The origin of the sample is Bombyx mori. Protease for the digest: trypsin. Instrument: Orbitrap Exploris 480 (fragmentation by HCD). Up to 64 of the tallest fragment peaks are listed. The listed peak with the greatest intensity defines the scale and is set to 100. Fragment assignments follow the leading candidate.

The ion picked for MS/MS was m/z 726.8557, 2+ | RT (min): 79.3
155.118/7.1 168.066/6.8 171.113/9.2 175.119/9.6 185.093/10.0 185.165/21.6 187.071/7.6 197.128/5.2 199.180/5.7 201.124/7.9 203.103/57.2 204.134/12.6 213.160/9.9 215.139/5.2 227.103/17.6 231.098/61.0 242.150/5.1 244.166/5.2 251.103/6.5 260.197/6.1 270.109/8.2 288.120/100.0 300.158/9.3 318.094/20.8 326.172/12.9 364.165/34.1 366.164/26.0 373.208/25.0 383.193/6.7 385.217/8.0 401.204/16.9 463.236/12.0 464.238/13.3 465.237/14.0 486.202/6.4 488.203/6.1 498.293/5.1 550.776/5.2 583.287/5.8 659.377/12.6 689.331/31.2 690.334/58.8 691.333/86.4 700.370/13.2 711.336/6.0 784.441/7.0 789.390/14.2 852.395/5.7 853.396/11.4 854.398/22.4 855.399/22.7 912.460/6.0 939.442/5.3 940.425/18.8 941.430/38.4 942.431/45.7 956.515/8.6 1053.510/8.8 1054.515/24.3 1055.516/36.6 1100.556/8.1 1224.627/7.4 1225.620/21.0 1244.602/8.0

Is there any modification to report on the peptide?
Yes, modified as follows: carbamidomethylation on C11.

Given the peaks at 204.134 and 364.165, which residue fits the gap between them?
Observed 160.031, residue mass 160.031, matched to cysteine (C) with carbamidomethylation.

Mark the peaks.
y2 204.134, y3 364.165, y4 463.236, y6 689.331, y7 852.395, b2 231.098, b3 288.120, b4 401.204, b3-H2O 270.109, b4-H2O 383.193, a2 203.103, a4 373.208, int. EGL 300.158, int. PEV 326.172, int. PEVC[Carbamidomethyl] 486.202

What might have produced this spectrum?
TEGLLSYPEVC[Carbamidomethyl]GK (firm)